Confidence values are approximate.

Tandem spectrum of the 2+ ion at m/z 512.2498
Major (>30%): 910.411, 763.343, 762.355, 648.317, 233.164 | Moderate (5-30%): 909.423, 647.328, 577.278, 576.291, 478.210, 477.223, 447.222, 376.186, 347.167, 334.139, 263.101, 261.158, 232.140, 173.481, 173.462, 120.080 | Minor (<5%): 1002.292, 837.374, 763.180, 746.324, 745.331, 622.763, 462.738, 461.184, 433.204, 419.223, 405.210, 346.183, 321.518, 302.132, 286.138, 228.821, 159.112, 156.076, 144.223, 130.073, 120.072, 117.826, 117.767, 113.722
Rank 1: IFDAVMN(+0.98)GR - secure
Mods: deamidation on N7; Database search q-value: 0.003; Protein's organism: Schizosaccharomyces japonicus; Neutral mass: 1022.485 Da; Residues whose order the peaks leave open: G8-R9
Peaks accounted for:
* 763.343 = y7
* 233.164 = a2
* 910.411 = y8
* 648.317 = y6
* 478.210 = y4
* 232.140 = y2
* 577.278 = y5
* 376.186 = b3
* 120.080 = imm. F
* 261.158 = b2
* 347.167 = y3
* 334.139 = internal FDA
* 447.222 = b4
* 263.101 = internal FD
* 286.138 = internal DAV
* 745.331 = y7-H2O
* 746.324 = y7-NH3
* 461.184 = y4-NH3

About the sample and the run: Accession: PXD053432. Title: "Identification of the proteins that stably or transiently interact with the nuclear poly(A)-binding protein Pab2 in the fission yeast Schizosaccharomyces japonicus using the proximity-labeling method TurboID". organism=Schizosaccharomyces japonicus. Conditions of this sample: material: vegetative cells; genotype: Pab2-TurboID fusion; treatment: bait: Pab2-TurboID proximity labeling; extract: streptavidin enrichment of biotinylated proteins. The protease used was trypsin. Fragment spectra were generated by HCD and measured on Orbitrap Fusion.